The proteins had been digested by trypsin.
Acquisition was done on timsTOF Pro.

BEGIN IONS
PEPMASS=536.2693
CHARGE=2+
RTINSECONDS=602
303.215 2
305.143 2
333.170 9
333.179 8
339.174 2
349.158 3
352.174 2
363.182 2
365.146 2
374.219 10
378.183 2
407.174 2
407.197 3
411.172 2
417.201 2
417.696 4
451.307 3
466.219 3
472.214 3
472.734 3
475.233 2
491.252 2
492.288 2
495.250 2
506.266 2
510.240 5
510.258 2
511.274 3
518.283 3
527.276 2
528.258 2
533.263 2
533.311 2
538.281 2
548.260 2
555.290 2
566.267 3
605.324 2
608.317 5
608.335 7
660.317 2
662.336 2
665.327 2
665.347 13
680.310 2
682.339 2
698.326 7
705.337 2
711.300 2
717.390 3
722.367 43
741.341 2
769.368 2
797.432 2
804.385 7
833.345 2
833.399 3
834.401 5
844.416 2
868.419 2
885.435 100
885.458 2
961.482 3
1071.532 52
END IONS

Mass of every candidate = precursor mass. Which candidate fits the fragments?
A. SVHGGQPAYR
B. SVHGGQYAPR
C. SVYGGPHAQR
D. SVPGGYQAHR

Candidate C. Totals of matched b and y ions: 3 for A, 3 for B, 10 for C and 2 for D.

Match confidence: near certain
Peaks accounted for:
- 333.179: y6(2+)
- 363.182: int(GPHA)
- 374.219: y3
- 407.197: b4
- 511.274: y4
- 608.335: y5
- 665.347: y6
- 680.310: b7-H2O
- 698.326: b7
- 705.337: y7-NH3
- 722.367: y7
- 769.368: b8
- 868.419: y8-NH3
- 885.435: y8
- 1071.532: precursor